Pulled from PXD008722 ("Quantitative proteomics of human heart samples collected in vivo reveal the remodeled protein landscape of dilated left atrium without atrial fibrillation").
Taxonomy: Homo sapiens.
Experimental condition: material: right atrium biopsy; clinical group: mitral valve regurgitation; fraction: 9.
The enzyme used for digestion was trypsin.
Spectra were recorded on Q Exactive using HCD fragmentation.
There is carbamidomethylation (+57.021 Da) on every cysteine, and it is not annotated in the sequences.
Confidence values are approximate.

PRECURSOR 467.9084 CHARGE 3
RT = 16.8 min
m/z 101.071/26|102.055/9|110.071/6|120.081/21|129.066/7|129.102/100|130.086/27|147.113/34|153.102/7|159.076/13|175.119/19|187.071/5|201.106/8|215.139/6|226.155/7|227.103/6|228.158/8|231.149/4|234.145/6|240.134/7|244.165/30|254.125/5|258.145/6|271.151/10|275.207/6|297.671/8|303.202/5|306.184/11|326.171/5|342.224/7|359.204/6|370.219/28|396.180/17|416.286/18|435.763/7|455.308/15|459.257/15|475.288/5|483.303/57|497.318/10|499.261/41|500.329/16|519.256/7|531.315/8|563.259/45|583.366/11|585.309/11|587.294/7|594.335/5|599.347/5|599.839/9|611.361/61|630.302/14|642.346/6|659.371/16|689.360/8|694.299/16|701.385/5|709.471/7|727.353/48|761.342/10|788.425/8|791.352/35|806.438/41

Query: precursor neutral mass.
1400.703 Da, the result of (m/z minus 1.00728) times 3.

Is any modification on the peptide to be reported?
Yes. Reportable: oxidation on M9.

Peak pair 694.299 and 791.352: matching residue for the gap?
Here the gap is 97.053, a match for proline (P) with its residue mass of 97.053.

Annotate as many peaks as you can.
ion	m/z
y1+	175.12
y3+	359.20
y5+	563.26
y6+	694.30
y7+	791.35
y7++	396.18
b2+	271.15
b3+	370.22
b4+	483.30
b5+	611.36
b5++	306.18
y5-CH4SO+	499.26
y6-CH4SO+	630.30
y7-CH4SO+	727.35
b2-NH3+	254.13
b5-NH3+	594.34
b5-NH3++	297.67
a3+	342.22
a4+	455.31
a5+	583.37
int RVIQ	497.32
Q immonium	101.07

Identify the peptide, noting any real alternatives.
NRVIQPMGM[+15.9949]SPR
Certainty: 0.99
Other contenders: none in contention

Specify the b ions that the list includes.
b2, b3, b4 and b5.